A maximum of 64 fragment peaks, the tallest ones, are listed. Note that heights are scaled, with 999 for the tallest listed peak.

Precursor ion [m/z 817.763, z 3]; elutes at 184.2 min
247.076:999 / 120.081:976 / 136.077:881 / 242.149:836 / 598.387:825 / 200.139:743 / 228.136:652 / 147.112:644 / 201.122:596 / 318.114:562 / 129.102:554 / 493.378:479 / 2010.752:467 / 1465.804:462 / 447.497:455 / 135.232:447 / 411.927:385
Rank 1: MDAGASLIQVYSGFIYHGPALIK
P(correct): 0.60
Runners-up: nothing close
Peaks accounted for: 120.081 is imm(F), 129.102 is y1-H2O, 136.077 is imm(Y), 147.112 is y1, 200.139 is int QV-CO, 201.122 is int SL, 228.136 is int QV, 242.149 is int IQ, 247.076 is b2, 318.114 is b3, 598.387 is y6, 1465.804 is y13

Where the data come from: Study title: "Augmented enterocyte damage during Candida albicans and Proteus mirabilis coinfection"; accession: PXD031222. Species in the dataset: Candida albicans and Proteus mirabilis HI4320. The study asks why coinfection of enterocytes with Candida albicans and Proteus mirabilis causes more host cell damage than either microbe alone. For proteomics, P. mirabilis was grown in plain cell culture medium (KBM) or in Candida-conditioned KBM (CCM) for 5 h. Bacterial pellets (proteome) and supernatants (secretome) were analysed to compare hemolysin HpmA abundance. Recorded for this sample: strain: HI4320; medium: KBM cell culture medium; treatment: none (unconditioned medium); time: 5 h. Protein cleavage by trypsin. Spectrometer: Q Exactive HF.